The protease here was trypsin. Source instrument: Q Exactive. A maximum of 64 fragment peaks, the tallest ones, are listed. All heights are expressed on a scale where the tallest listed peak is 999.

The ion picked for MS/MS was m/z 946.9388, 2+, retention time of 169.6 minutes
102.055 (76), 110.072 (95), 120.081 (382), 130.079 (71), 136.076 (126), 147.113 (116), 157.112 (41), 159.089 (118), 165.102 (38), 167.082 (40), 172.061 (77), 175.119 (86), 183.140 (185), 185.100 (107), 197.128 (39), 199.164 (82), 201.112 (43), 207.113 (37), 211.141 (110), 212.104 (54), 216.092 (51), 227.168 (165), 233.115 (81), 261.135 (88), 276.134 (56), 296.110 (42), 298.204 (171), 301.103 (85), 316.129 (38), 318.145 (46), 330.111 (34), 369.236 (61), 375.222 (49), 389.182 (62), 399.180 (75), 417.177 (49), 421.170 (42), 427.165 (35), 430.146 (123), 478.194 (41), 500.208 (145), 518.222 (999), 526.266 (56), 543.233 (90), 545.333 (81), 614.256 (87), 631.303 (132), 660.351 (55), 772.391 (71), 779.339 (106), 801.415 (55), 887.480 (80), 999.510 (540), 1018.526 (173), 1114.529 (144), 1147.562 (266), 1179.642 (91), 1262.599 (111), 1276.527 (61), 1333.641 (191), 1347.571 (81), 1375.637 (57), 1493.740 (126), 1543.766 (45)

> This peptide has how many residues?
Number of residues: 17.

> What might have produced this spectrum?
[Gln->pyro-Glu]-QASFTNFDPTGLLPPC[Methylthio]R [0.99]

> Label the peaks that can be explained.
[(518.222, "b5"), (999.510, "y9"), (120.081, "imm(F)"), (500.208, "b5-H2O"), (1114.529, "y10"), (631.303, "y5"), (779.339, "b7"), (614.256, "b6-H2O"), (175.119, "y1"), (389.182, "a4"), (1375.637, "b13"), (801.415, "y7"), (417.177, "b4"), (421.170, "y3"), (478.194, "int TNFD")]

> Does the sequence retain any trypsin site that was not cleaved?
Count: 0.

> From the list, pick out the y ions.
y1, y3, y5, y7, y9 and y10.

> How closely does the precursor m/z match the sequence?
The deviation from the calculated m/z of 946.9371 is +1.8 ppm.

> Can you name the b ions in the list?
b4, b5, b7 and b13.